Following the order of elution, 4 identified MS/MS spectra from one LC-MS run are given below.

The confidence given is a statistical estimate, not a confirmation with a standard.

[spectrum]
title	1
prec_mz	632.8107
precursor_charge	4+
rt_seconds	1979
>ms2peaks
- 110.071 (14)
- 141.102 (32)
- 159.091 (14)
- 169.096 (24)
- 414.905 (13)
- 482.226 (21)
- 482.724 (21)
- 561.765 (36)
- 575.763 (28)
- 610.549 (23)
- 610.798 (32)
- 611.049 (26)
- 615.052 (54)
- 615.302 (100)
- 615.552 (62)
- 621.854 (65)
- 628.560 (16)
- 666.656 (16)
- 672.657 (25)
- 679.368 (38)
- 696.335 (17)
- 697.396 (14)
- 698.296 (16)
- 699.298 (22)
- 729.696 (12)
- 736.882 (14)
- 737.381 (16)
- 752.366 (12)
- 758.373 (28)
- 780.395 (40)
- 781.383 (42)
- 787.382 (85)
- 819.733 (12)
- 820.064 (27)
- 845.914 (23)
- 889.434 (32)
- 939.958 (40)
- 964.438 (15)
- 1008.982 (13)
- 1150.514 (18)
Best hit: APSSVAHTSMSDN(deam)GGFKRPLAPSGR
Conf.: confident
Annotation:
  110.071 H immonium
  141.102 a2
  169.096 b2
  414.905 y12^3
  615.052 y24^4
  615.302 y24^4 M+1
  615.552 y24^4 M+2
  621.854 y12^2
  628.560 p-17^4
  672.657 y19^3
  679.368 y13^2
  696.335 y20^3
  697.396 y7
  736.882 y14^2
  737.381 y14^2 M+1
  758.373 y22^3
  780.395 y15^2
  787.382 y23^3
  819.733 y24^3
  820.064 y24^3 M+1
  845.914 y16^2
  889.434 y17^2
  939.958 y18^2

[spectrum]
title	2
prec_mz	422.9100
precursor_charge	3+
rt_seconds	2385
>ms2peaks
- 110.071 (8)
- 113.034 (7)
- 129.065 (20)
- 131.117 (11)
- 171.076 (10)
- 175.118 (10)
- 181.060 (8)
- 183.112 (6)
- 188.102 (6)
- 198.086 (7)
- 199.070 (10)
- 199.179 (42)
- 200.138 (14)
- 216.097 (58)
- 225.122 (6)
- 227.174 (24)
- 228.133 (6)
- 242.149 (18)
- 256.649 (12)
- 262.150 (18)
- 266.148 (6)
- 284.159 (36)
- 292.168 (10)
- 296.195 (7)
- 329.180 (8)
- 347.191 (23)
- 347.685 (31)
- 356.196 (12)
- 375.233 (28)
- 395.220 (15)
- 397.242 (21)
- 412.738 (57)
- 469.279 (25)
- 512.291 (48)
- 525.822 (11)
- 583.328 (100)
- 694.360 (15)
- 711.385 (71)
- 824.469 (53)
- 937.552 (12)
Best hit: TNLLLQAHLSR as its M+1 isotope
Conf.: probable
Annotation:
  110.071 H immonium
  175.118 y1
  188.102 a2
  198.086 b2-18
  199.070 b2-17
  199.179 int LL-28
  200.138 int NL-28
  216.097 b2
  227.174 int LL
  228.133 int NL
  242.149 int LQ
  256.649 y4^2
  262.150 y2
  292.168 y5^2
  329.180 b3
  347.191 y6-18^2
  347.685 y6-17^2
  356.196 y6^2
  375.233 y3
  412.738 y7^2
  469.279 y8^2
  512.291 y4
  525.822 y9^2
  583.328 y5
  694.360 y6-17
  711.385 y6
  824.469 y7
  937.552 y8

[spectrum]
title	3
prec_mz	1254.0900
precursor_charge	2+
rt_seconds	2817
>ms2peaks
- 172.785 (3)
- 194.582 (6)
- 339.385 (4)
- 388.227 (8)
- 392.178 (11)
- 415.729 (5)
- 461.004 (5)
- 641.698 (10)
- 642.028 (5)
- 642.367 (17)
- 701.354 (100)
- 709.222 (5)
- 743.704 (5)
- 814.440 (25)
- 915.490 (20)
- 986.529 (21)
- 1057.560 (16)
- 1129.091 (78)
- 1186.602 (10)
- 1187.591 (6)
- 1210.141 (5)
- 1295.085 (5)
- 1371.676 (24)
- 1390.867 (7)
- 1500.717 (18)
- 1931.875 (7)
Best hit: YDILASEDVEGQEAATLPSEGGVR as its M+1 isotope
Conf.: probable
Annotation:
  388.227 y4
  392.178 b3
  701.354 y7
  814.440 y8
  915.490 y9
  986.529 y10
  1057.560 y11
  1186.602 y12
  1371.676 y14
  1500.717 y15

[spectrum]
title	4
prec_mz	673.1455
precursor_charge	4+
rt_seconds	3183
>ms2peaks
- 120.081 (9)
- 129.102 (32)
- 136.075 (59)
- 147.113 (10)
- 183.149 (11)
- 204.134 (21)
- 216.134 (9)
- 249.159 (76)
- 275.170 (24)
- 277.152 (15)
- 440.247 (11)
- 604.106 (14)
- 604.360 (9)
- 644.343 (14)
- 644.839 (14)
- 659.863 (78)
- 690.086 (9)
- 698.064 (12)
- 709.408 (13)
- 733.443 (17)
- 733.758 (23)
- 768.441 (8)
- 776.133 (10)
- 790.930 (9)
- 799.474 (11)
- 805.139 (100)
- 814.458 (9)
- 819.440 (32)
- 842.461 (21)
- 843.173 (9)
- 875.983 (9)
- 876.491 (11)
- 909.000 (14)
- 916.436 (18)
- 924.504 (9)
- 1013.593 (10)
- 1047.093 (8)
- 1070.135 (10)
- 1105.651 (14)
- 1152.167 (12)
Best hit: YISKMFLRGDSVIVVLRNPLIAGK
Conf.: probable
Annotation:
  120.081 F immonium
  129.102 y1-18
  136.075 Y immonium
  147.113 y1
  204.134 y2
  216.134 int SK
  249.159 a2
  275.170 y3
  277.152 b2
  604.106 y22^4
  604.360 y22^4 M+1
  698.064 b18^3
  733.443 y20^3
  776.133 y21^3
  805.139 y22^3

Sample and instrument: This sample is of Homo sapiens origin. Enzyme used for proteolysis: trypsin. Method used for fragmentation: HCD.